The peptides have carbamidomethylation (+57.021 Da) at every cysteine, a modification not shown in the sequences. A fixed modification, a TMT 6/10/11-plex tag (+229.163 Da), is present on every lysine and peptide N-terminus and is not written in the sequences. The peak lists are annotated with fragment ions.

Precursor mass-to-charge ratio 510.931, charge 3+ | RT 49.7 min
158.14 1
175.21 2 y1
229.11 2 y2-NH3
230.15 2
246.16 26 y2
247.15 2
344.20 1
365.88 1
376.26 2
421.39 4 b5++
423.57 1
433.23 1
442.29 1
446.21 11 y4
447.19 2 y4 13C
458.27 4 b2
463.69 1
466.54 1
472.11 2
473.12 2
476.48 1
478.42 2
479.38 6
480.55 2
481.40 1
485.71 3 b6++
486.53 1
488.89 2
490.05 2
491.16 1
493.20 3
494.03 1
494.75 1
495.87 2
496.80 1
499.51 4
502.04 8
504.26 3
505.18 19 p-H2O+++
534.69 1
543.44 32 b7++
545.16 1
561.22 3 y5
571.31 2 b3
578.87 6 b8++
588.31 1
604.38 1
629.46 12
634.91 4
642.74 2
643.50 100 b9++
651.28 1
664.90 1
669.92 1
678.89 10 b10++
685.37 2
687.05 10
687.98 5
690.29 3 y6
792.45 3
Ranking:
1. NNLNREDAEAR	99%
Elemental formula: C58[13C]4H104N21[15N]O23 | Theoretical neutral mass: 1529.7749 Da | From protein: Dephospho-CoA kinase domain-containing protein (Dcakd, Q6AY55) | Neutral mass: 1529.771 Da | Order not shown by the fragments: N1-N2, N4-R5

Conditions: Organism: Rattus norvegicus. Conditions of this sample: strain: Han Wistar (RjHan:WI); time: 12 weeks on diet; diet: CDAA and CSAA animals mixed in one TMT plex. Enzyme: trypsin. Spectra were recorded on Orbitrap Fusion Lumos using CID fragmentation. Fragment tolerance: 0.5 m/z.